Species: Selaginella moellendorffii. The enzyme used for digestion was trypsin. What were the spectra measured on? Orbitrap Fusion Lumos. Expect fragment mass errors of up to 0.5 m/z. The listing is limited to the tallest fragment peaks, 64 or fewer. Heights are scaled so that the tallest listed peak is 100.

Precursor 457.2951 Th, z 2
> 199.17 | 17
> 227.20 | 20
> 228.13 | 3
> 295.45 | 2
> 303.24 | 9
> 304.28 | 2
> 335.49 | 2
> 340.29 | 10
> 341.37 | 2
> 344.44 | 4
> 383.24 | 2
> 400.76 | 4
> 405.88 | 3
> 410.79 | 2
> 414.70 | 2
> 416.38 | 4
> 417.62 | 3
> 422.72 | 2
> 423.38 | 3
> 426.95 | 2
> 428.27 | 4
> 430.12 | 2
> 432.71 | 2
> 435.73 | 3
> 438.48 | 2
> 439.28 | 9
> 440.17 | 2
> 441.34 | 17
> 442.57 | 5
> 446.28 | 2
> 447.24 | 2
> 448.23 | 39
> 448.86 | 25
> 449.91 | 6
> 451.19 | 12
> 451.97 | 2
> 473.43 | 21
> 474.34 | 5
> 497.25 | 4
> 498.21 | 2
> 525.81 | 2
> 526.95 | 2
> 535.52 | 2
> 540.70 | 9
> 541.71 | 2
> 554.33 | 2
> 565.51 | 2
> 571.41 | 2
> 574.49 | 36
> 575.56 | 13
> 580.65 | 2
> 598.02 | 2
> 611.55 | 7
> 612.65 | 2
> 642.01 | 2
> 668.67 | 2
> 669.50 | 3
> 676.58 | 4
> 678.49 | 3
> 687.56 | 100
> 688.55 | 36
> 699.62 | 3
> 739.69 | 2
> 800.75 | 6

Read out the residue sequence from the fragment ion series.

The precursor sits at m/z 457.2951 with charge 2+, so the neutral mass is 912.576 Da.

y ladder, read from the C-terminal end, beginning with water plus a proton (19.018):
y 303.24: +284.22 = possibly F + H, or H + M(+15.99), or K/Q + R (order not shown)
y 416.38: +113.14 = L/I
y 473.43: +57.05 = G
y 574.49: +101.06 = T
y 687.56: +113.07 = L/I
y 800.75: +113.19 = L/I
Subtracting the last y ion from MH+: 112.83 = L/I

Starting from a proton (1.007), the b series reads from the N-terminus:
b2 227.20: +226.19 = possibly E + P, or L/I + L/I (order not shown)
b3 340.29: +113.09 = L/I
b4 441.34: +101.05 = T
b6 611.55: +170.21 = possibly A + V, or G + L/I (order not shown)
b 739.69: +128.14 = possibly K/Q, or A + G (order not shown)
The whole peptide (MH+ - H2O) lies 155.88 above the last b ion, matching R

The steps fix LLLTGL<128.14>R, where a mass stands for residues that they leave open. Each L may be isoleucine.

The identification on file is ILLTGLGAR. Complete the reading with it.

The gap of 128.14 is GA, calculated 128.059.
The peptide's calculated mass is 912.576 Da.

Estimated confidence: 99%
What each peak is:
| m/z | ion |
|---|---|
| 687.56 | y7 |
| 448.23 | prec-H2O++ |
| 574.49 | y6 |
| 688.55 | y7 isotope |
| 473.43 | y5 |
| 227.20 | b2 |
| 441.34 | b4 |
| 199.17 | a2 |
| 575.56 | y6 isotope |
| 340.29 | b3 |
| 303.24 | y3 |
| 611.55 | b6 |
| 800.75 | y8 |
| 474.34 | y5 isotope |
| 416.38 | y4 |
| 423.38 | b4-H2O |
| 669.50 | y7-H2O |
| 739.69 | b8 |
| 612.65 | b6 isotope |